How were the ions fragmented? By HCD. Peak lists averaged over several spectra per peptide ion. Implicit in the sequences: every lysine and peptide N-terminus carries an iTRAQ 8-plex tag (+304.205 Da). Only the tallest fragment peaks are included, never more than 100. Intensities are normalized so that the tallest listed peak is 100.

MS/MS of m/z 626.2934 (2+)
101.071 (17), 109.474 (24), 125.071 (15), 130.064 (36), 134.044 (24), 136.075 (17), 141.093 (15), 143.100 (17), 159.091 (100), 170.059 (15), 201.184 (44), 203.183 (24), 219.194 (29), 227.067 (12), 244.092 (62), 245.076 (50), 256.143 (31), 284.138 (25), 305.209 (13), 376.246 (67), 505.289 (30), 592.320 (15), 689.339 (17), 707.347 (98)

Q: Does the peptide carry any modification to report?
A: No modifications to list.

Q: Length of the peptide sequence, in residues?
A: The peptide is 8 residues long.

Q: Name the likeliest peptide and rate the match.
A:
  AESDPWQD: 99%

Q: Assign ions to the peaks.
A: 134.044 = y1+, 376.246 = b1+, 505.289 = b2+, 592.320 = b3+, 707.347 = b4+, 244.092 = y2-H2O+, 245.076 = y2-NH3+, 689.339 = b4-H2O+, 256.143 = int(PW-CO), 284.138 = int(PW), 101.071 = imm. Q, 159.091 = imm. W, 305.209 = intact tag